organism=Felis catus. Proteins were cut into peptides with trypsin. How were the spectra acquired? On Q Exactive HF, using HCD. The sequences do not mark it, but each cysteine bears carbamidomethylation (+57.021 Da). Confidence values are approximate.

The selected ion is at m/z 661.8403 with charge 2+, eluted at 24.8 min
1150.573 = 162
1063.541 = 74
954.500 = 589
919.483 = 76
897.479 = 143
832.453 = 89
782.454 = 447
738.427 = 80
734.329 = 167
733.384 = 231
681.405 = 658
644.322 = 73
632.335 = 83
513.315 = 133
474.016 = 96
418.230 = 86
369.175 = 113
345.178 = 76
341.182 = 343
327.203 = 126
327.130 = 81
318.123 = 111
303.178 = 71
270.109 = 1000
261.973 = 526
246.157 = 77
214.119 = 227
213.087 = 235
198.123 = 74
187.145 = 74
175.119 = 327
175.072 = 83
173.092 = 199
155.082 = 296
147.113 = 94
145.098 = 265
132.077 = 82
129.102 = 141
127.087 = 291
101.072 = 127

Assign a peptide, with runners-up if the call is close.
GPDVGDTPAPAVAR (confident)

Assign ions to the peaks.
270.109 -> b3 | 681.405 -> y7 | 954.500 -> y10 | 782.454 -> y8 | 341.182 -> a4 | 175.119 -> y1 | 155.082 -> b2 | 127.087 -> a2 | 213.087 -> internal PD | 897.479 -> y9 | 513.315 -> y5 | 369.175 -> b4 | 246.157 -> y2
Further peaks fit a co-eluting peptide: TASGSSVTSLEGAR, charge 2, m/z 661.83; its peaks: 173.092 -> b2 | 303.178 -> y3 | 632.335 -> y6 | 733.384 -> y7 | 832.453 -> y8 | 919.483 -> y9 | 1063.541 -> y11 | 1150.573 -> y12